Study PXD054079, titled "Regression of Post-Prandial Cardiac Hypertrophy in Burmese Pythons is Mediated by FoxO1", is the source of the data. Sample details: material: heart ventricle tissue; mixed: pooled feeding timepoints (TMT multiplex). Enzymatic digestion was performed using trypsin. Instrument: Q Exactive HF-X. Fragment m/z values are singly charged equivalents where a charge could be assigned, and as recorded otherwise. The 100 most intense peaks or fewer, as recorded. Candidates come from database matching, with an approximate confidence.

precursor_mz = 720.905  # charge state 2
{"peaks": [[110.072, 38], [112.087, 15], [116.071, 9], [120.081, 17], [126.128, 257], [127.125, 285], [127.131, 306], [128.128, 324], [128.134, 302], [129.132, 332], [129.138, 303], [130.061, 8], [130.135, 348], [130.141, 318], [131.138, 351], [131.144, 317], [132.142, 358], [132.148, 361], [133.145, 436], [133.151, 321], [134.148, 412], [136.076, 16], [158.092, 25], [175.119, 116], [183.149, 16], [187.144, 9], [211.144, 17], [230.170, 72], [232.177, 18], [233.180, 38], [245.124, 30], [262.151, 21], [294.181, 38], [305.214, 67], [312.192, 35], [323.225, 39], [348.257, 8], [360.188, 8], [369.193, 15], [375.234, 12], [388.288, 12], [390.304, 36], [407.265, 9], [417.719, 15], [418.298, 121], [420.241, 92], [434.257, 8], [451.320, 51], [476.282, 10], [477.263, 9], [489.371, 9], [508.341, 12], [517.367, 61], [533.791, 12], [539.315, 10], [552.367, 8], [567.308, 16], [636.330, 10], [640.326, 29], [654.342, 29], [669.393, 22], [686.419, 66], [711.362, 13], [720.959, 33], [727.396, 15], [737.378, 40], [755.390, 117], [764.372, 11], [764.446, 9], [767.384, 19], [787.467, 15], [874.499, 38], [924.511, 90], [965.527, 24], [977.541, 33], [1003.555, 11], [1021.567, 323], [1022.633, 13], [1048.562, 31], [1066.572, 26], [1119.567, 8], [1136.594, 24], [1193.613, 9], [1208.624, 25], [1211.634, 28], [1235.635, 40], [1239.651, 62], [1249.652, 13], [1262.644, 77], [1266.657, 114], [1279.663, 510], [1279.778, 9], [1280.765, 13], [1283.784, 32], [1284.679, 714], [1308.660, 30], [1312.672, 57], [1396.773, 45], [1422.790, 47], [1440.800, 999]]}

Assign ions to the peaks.
| m/z | ion |
|---|---|
| 1440.80 | p |
| 133.15 | reporter |
| 134.15 | reporter |
| 132.15 | reporter |
| 132.14 | reporter |
| 131.14 | reporter |
| 130.14 | reporter |
| 129.13 | reporter |
| 128.13 | reporter |
| 1021.57 | y9 |
| 133.15 | reporter |
| 130.14 | reporter |
| 131.14 | reporter |
| 127.13 | reporter |
| 129.14 | reporter |
| 128.13 | reporter |
| 127.13 | reporter |
| 126.13 | reporter |
| 755.39 | b4 |
| 175.12 | y1 |
| 420.24 | b1 |
| 305.21 | cleaved tag |
| 686.42 | y6 |
| 737.38 | b4-H2O |
| 874.50 | y8 |
| 294.18 | int TPL-H2O |
| 312.19 | int TPL |
| 1048.56 | b7-H2O |
| 245.12 | y2-NH3 |
| 654.34 | b3 |
| 1066.57 | b7 |
| 158.09 | y1-NH3 |
| 965.53 | b6 |
| 669.39 | y6-NH3 |
| 262.15 | y2 |
| 120.08 | Imm-F |
| 567.31 | b2 |
| 727.40 | a4 |
| 112.09 | Imm-R-NH3 |
| 787.47 | y7 |
| 375.23 | y3 |
| 1003.56 | y9-H2O |
| 476.28 | y4 |
| 636.33 | b3-H2O |
| 539.32 | a2 |

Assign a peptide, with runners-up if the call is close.
[TMTpro]-DFSTPLTISR
Estimated confidence: very strong, 99%
Alternatives: none found